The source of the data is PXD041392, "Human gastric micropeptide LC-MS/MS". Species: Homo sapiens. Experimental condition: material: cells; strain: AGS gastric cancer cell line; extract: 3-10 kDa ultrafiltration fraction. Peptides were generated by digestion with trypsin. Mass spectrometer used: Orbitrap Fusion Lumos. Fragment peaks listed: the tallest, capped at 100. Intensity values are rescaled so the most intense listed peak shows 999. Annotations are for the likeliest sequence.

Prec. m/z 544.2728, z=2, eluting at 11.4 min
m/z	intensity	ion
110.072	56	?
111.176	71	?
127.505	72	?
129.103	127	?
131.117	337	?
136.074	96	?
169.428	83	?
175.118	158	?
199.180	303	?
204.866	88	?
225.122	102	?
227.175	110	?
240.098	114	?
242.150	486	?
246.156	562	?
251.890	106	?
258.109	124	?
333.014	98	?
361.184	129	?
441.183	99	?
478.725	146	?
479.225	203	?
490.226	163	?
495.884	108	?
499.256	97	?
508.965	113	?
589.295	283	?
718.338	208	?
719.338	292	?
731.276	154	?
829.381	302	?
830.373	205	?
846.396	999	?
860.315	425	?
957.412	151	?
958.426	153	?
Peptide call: none found